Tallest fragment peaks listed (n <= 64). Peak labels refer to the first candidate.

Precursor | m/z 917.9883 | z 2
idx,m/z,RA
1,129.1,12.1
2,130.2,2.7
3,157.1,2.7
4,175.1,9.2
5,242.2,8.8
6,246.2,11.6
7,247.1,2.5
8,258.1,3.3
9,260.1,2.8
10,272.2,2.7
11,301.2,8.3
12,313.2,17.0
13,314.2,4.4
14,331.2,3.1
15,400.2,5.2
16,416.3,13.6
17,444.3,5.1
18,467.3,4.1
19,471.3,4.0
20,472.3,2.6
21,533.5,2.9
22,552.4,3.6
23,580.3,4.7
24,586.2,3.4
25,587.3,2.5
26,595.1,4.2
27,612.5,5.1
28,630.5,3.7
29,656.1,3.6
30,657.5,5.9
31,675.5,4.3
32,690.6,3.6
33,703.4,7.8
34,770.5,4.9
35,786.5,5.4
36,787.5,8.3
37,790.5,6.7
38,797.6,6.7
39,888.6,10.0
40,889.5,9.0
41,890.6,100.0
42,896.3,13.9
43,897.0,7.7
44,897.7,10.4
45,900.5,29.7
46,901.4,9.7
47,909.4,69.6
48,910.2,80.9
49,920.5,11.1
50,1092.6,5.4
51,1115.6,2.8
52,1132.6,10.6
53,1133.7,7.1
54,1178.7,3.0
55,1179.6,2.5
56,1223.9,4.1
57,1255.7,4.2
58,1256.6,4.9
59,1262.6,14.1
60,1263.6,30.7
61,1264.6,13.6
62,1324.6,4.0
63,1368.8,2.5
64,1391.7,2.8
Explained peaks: none made
Putative IDs: no reliable match
Observed mass: 1833.962 Da

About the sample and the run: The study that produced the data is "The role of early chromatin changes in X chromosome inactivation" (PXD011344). Sample: Mus musculus. Sample details: strain: TX1072 female embryonic stem cell line or derived clone; material: embryonic stem cell nuclear extract; extract: anti-FLAG immunoprecipitation, on-bead digest. Protein digestion was performed with trypsin. Instrument and fragmentation method: Orbitrap Fusion, HCD. MS2 resolution: low (0.5 m/z tolerance).